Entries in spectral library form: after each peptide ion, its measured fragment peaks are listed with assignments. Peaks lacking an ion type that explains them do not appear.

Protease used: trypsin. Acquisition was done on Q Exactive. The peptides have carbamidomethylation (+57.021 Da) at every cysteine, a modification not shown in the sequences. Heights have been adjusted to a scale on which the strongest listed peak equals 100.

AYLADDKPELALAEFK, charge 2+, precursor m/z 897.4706
```
129.101 [31%] y1-H2O
130.087 [9%] y1-NH3
136.076 [22%] imm(Y)
147.113 [16%] y1
185.129 [10%] LA internal
207.113 [34%] a2
235.108 [51%] b2
294.182 [32%] y2
340.188 [8%] PEL internal
348.192 [30%] b3
411.224 [10%] PELA internal
494.262 [15%] y4
607.347 [8%] y5
678.382 [6%] y6
1017.563 [100%] y9
1145.658 [20%] y10
1187.590 [13%] b11
1300.679 [11%] b12
1375.709 [14%] y12
1446.747 [36%] y13
1793.936 [28%] p
```
How sure: secure

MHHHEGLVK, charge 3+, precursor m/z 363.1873
```
84.081 [90%] imm(K-NH3)
86.097 [47%] imm(L/I)
102.056 [11%] imm(E)
104.053 [42%] imm(M)
110.072 [100%] imm(H)
129.102 [55%] y1-H2O
130.086 [50%] y1-NH3
147.113 [45%] y1
241.112 [6%] a2
246.182 [15%] y2
247.131 [6%] HH-CO internal
269.107 [29%] b2
275.125 [34%] HH internal
388.155 [16%] b3-H2O
406.166 [15%] b3
416.286 [15%] y4
437.214 [20%] HEGL internal
461.190 [7%] HHEG internal
545.330 [13%] y5
682.387 [30%] y6
729.287 [46%] b6
814.378 [34%] a7
819.443 [22%] y7
842.372 [17%] b7
956.505 [15%] y8
```
How sure: secure

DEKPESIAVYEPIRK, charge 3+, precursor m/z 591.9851
```
129.101 [38%] y1-H2O
136.076 [49%] imm(Y)
147.113 [9%] y1
227.103 [8%] b4-NH3++
265.119 [7%] YE-CO internal
293.114 [7%] YE internal
314.134 [10%] PES internal
496.326 [7%] y4-NH3
498.258 [10%] PESIA internal
513.351 [99%] y4
624.384 [7%] y5-H2O
642.394 [38%] y5
668.289 [9%] b6-H2O
686.299 [29%] b6
799.385 [27%] b7
805.457 [100%] y6
852.409 [9%] b8-H2O
870.420 [34%] b8
904.525 [43%] y7
969.487 [16%] b9
975.562 [35%] y8
1175.677 [6%] y10
```
How sure: secure

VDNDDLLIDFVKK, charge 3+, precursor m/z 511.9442
```
120.081 [55%] imm(F)
129.103 [83%] y1-H2O
130.087 [16%] y1-NH3
147.113 [26%] y1
275.208 [35%] y2
342.203 [20%] DLL internal
344.145 [14%] DDL internal
345.104 [36%] DND internal
362.171 [13%] DFV internal
374.276 [15%] y3
376.187 [28%] IDF internal
460.131 [25%] DNDD internal
521.345 [36%] y4
636.372 [70%] y5
749.456 [100%] y6
862.540 [70%] y7
```
How sure: secure

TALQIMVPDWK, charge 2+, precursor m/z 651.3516
```
101.070 [9%] imm(Q)
104.053 [4%] imm(M)
129.103 [6%] y1-H2O
145.097 [15%] a2
147.113 [5%] y1
159.092 [8%] imm(W)
173.092 [29%] b2
213.087 [7%] PD internal
242.150 [24%] LQ internal
245.132 [5%] IM internal
286.176 [8%] b3
316.166 [5%] y2-NH3
333.192 [47%] y2
355.234 [3%] LQI internal
399.167 [10%] PDW internal
414.235 [8%] b4
441.255 [4%] IMVP internal
448.219 [6%] y3
486.275 [5%] LQIM internal
527.262 [8%] y4-H2O
545.272 [100%] y4
644.342 [17%] y5
775.381 [23%] y6
888.466 [26%] y7
999.499 [9%] y8-NH3
```
How sure: secure

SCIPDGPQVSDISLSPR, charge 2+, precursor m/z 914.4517
```
213.087 [2%] PD internal
220.075 [2%] a2
226.119 [2%] PQ internal
248.070 [23%] b2
255.146 [1%] y2-NH3
270.109 [2%] PDG internal
272.172 [4%] y2
283.140 [1%] GPQ internal
359.204 [5%] y3
361.154 [2%] b3
472.288 [2%] y4
495.221 [3%] PDGPQ internal
559.321 [8%] y5
594.289 [4%] PDGPQV internal
672.405 [15%] y6
787.432 [6%] y7
856.452 [1%] y8-H2O
874.464 [35%] y8
973.532 [15%] y9
1084.563 [3%] y10-NH3
1101.587 [3%] y10
1198.645 [18%] y11
1237.648 [1%] y12-H2O
1255.667 [38%] y12
1370.693 [10%] y13
1449.736 [11%] y14-H2O
1467.748 [100%] y14
1580.830 [7%] y15
```
How sure: secure